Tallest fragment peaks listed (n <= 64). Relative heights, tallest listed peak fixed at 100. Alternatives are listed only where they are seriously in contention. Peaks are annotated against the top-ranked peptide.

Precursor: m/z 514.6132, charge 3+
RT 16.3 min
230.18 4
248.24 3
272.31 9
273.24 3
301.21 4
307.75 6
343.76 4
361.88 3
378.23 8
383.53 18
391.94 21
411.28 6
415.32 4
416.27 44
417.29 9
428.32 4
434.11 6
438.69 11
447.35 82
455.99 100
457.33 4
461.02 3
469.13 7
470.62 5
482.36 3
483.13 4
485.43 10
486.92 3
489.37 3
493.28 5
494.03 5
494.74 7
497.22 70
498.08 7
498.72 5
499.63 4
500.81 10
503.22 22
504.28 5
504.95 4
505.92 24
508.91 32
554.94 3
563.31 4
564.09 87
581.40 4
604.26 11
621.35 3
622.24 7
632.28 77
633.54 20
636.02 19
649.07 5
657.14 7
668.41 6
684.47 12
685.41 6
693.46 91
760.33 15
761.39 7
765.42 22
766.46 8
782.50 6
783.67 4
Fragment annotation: 301.21 (b1), 391.94 (y6^2+), 416.27 (b2), 417.29 (b2 13C), 428.32 (y3), 455.99 (y7^2+), 503.22 (b3), 504.28 (b3 13C), 508.91 (p-H2O^3+), 564.09 (y9^2+), 604.26 (a4), 621.35 (y10^2+), 632.28 (b4), 636.02 (b9^2+), 684.47 (b10^2+), 760.33 (b5), 761.39 (b5 13C), 765.42 (y6-NH3), 766.46 (y6-NH3 13C), 782.50 (y6)
Candidate: [TMT6plex]-ADSEQPSK[Acetyl]RPR
ID confidence: secure, 99%
Other contenders: n/a
Calculated mass: 1540.8161 Da | Share of listed intensity explained: 50% | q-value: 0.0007 | From protein: Deoxynucleoside triphosphate triphosphohydrolase SAMHD1 (SAMHD1, Q9Y3Z3) | Species: Homo sapiens | Measured neutral mass: 1540.818 Da | Stretches of unproven order: P6-K8

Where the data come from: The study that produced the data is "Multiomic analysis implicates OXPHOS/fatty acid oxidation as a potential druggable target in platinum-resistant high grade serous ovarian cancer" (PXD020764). Source organism: Homo sapiens. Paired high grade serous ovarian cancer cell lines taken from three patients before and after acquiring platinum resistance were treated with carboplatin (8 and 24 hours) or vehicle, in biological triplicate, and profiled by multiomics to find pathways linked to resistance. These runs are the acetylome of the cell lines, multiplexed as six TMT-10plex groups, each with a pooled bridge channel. The sample: material: cells; health: high grade serous ovarian cancer; extract: acetyl-lysine peptide enrichment (acetylome); multiplexed conditions: cell line pairs (platinum-sensitive and resistant), carboplatin 8 h, 24 h or vehicle, plus bridge channel. The proteins were cleaved with trypsin. Spectra from Orbitrap Fusion, fragmentation method CID. Fragment masses are of low resolution, good to about 0.5 m/z.